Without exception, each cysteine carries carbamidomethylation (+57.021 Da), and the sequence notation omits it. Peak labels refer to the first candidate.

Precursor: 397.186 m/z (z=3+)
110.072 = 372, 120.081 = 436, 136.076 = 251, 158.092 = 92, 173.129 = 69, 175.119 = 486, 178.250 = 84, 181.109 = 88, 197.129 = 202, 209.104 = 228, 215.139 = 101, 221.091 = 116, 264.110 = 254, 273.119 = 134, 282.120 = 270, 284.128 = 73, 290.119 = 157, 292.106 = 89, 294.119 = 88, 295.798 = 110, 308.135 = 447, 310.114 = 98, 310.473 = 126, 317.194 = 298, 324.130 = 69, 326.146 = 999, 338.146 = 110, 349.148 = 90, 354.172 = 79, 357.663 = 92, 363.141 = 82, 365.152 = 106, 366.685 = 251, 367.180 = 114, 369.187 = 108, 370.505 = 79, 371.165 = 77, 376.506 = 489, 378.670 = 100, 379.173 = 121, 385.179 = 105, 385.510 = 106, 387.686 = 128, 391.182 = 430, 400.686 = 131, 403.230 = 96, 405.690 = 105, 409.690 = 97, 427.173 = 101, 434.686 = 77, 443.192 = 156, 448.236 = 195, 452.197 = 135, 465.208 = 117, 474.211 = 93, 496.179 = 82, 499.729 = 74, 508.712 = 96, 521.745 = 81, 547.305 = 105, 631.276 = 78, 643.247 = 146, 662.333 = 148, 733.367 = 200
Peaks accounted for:
| m/z | ion |
|---|---|
| 110.07 | Imm-H |
| 120.08 | Imm-F |
| 158.09 | y1-NH3 |
| 175.12 | y1 |
| 310.11 | int(GDH) |
| 317.19 | y3 |
| 324.13 | int(DHA) |
| 367.18 | y7++ |
| 391.18 | prec-H2O+++ |
| 448.24 | y4 |
| 521.75 | y10++ |
| 547.31 | y5 |
| 643.25 | b6 |
| 662.33 | y6 |
| 733.37 | y7 |
Peptide: FGDHADVMAAR
Confidence: very high, 99%
Mods: none; Elemental formula: C50H76N16O16S; Observed mass: 1188.536 Da; Specificity: one end was not made by the enzyme; Residues the ladder does not order: G2-H4

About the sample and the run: Species of origin: Moorella thermoacetica ATCC 39073. Conditions of this sample: strain: ATCC 39073. Protease: trypsin. MS/MS on Orbitrap Fusion Lumos, fragmentation by HCD.